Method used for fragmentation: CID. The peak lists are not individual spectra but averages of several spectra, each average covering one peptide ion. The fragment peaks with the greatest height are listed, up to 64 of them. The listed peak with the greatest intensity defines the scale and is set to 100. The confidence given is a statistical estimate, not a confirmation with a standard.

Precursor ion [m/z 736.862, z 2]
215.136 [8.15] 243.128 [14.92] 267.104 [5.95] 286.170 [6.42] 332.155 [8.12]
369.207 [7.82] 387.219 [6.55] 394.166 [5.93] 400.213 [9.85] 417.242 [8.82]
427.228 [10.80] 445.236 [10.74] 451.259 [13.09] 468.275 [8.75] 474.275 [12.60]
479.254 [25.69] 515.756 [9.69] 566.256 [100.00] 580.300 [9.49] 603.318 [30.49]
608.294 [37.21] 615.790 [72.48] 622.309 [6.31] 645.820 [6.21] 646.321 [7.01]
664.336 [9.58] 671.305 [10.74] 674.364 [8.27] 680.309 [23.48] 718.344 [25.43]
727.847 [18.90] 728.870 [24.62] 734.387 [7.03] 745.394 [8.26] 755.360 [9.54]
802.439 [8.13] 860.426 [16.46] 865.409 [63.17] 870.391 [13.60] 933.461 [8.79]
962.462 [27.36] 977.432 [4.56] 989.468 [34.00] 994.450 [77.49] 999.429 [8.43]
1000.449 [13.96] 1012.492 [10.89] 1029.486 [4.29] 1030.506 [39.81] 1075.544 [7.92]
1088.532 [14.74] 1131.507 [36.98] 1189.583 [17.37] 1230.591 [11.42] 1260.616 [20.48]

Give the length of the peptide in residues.
Residue count: 11.

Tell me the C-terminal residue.
Arginine [R].

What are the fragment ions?
474.275 = y3 +WIR, 603.318 = y4 +E, 718.344 = y5 +D, 865.409 = y6 +F, 994.450 = y7 +E, 1131.507 = y8 +H, 566.256 = y8(2+), 615.790 = y9(2+) +V, 680.309 = y10(2+) +E, 243.128 = b2 +LE, 479.254 = b4 +VH, 608.294 = b5 +E, 755.360 = b6 +F, 870.391 = b7 +D, 999.429 = b8 +E, 977.432 = y7-NH3, 671.305 = y10-H2O(2+), 215.136 = a2, 451.259 = a4, 580.300 = a5, 727.847 = precursor-H2O(2+), 267.104 = internal-HE

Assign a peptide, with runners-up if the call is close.
LEVHEFDEWIR
Chance of being right: 99%

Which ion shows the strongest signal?
m/z 566.256: y8(2+), the last 8 residues (HEFDEWIR), charge 2+.